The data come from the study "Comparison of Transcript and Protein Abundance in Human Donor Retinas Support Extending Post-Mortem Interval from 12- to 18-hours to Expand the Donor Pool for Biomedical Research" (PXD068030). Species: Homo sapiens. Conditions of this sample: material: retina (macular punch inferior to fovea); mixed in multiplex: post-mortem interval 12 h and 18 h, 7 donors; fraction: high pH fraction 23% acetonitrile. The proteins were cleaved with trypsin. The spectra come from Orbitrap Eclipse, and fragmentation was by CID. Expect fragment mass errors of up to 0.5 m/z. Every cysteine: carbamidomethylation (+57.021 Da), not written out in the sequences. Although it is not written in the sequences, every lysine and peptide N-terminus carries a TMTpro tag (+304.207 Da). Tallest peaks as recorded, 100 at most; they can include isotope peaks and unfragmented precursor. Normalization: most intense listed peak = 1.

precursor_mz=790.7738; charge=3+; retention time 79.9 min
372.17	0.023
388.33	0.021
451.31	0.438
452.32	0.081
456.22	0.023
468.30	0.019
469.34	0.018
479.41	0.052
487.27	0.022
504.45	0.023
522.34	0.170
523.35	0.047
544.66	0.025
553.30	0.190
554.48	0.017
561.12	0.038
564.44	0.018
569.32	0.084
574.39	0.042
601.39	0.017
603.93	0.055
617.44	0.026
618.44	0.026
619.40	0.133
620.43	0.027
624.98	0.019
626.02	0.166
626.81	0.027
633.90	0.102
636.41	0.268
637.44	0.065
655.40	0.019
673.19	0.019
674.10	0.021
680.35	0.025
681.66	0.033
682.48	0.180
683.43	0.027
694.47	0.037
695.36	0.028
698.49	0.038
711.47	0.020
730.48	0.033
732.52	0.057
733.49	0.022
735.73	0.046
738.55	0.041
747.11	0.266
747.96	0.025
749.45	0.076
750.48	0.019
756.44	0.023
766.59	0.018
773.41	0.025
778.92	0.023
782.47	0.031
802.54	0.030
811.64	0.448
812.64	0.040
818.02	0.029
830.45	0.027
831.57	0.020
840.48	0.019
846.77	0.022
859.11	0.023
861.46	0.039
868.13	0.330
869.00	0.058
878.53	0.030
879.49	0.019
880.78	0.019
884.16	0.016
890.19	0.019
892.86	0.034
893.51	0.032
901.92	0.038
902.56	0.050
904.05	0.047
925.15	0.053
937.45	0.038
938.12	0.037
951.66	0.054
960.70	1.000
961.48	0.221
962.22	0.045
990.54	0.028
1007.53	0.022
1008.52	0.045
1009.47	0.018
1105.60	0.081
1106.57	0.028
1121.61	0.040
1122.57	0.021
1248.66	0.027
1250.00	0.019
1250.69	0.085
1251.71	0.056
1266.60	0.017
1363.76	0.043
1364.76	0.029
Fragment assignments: 451.31 = y(1); 452.32 = y(1)+i; 468.30 = b(1); 522.34 = y(2); 523.35 = y(2)+i; 553.30 = a(2); 619.40 = y(3)-NH3; 620.43 = y(3)-NH3+i; 626.02 = b(8)²⁺; 636.41 = y(3); 637.44 = y(3)+i; 747.11 = b(10)²⁺; 749.45 = y(4); 750.48 = y(4)+i; 782.47 = b(4); 811.64 = b(11)²⁺; 868.13 = b(12)²⁺; 878.53 = y(5); 960.70 = b(14)²⁺; 1007.53 = y(6); 1008.52 = b(6); 1009.47 = b(6)+i; 1121.61 = b(7); 1122.57 = b(7)+i; 1250.69 = b(8); 1251.71 = b(8)+i; 1363.76 = b(9); 1364.76 = b(9)+i
Rank 1: YINSPELELEELNAK (0.99)
Modified residues: only the fixed ones
Formula: C94[13C]14H174N20[15N]4O34
Calculated mass: 2369.2975 Da
Backbone bonds with an ion: 11 of 14
From protein: [Pyruvate dehydrogenase (acetyl-transferring)] kinase isozyme 1, mitochondrial (PDK1, Q15118)
Position in protein: 244-258
Species: Homo sapiens
Measured neutral mass: 2369.300 Da
Order taken from the database: I2-S4, P5-E6